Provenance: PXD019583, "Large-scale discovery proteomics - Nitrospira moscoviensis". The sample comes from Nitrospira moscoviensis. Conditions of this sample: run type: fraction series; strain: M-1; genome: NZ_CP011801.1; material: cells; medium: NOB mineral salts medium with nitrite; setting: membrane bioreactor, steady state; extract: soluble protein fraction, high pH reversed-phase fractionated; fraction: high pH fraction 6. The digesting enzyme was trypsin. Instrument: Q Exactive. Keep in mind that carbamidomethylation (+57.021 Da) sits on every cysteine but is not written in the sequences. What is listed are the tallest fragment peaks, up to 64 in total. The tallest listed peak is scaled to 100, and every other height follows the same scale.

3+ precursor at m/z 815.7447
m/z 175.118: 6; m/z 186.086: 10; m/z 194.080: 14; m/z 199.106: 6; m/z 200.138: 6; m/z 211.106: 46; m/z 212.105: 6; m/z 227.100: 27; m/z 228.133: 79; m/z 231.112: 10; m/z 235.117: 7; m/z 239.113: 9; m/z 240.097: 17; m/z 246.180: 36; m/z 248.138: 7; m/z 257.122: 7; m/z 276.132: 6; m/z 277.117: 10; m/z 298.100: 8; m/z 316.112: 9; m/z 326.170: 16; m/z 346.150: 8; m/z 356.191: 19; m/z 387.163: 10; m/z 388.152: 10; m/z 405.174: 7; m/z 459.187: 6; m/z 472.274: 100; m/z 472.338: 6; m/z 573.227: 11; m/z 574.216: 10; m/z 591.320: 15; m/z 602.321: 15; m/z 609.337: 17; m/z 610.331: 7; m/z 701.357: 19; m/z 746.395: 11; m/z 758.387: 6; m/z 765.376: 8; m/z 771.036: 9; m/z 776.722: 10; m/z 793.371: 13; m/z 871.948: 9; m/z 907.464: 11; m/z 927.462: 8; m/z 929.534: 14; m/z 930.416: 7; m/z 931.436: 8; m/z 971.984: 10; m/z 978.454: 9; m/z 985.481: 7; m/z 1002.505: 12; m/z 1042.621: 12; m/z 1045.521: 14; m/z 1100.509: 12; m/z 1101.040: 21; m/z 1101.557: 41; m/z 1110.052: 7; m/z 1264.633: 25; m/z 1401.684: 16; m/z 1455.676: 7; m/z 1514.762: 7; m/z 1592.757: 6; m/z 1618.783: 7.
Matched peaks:
| m/z | ion |
|---|---|
| 199.106 | PE-CO internal |
| 200.138 | a2 |
| 211.106 | b2-NH3 |
| 227.100 | PE internal |
| 228.133 | b2 |
| 235.117 | HP internal |
| 246.180 | y2 |
| 248.138 | QF-CO internal |
| 257.122 | QQ internal |
| 276.132 | QF internal |
| 277.117 | FE internal |
| 298.100 | EAD-H2O internal |
| 316.112 | EAD internal |
| 326.170 | PEV internal |
| 356.191 | b3 |
| 387.163 | QFE-H2O internal |
| 405.174 | QFE internal |
| 472.274 | y4 |
| 591.320 | y5-H2O |
| 609.337 | y5 |
| 701.357 | y11++ |
| 746.395 | y6 |
| 871.948 | y14++ |
| 907.464 | y15++ |
| 931.436 | b8 |
| 971.984 | y16++ |
| 985.481 | y8-NH3 |
| 1002.505 | y8 |
| 1045.521 | y17++ |
| 1101.040 | y18-NH3++ |
| 1264.633 | y10 |
| 1401.684 | y11 |
| 1514.762 | y12 |
Hits:
1. VQQFEADLLHYVQQHHPEVK (confidence 0.99)
Mods: none; Calculated mass: 2444.2237 Da; Mass error: -4.7 ppm; Intensity explained: 65%; Bonds covered: 13 of 19; Protein's organism: Nitrospira moscoviensis